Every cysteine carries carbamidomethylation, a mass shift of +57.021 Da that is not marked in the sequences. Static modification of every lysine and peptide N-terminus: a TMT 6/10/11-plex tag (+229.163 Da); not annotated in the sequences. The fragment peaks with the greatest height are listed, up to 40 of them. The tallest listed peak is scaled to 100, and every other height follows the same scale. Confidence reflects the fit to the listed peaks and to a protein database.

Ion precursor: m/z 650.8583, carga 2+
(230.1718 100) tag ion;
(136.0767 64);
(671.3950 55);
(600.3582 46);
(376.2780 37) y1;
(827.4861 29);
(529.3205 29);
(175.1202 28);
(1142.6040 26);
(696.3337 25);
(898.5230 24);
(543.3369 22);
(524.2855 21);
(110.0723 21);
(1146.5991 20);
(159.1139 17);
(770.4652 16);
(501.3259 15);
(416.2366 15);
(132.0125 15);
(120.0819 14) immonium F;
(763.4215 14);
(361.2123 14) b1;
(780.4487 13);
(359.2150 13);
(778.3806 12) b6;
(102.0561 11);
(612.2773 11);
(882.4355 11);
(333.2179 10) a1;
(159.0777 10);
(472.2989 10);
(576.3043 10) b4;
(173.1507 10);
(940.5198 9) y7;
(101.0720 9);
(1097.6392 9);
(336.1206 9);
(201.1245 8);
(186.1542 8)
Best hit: MAGSMAFK
Reliability: probable
Also possible: -
Formula: C52[13C]8H99N11[15N]2O14S2
Share of listed intensity explained: 25%
Cleavages seen: 4 of 7
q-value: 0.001
Protein match: Elongation factor G (fusA, Q0K611)
Location: 592-599
Species: Cupriavidus necator
Measured neutral mass: 1299.702 Da
Residues the ladder does not order: A2-S4, M5-A6

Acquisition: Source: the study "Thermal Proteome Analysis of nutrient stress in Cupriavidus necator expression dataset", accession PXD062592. The sample derives from Cupriavidus necator H16. Conditions of this sample: strain: H16; material: cells. The protease here was trypsin. Tandem mass spectra were obtained on Q Exactive. These are deconvoluted peaks, so an ion of higher charge, the precursor included, can appear at its 1+ m/z.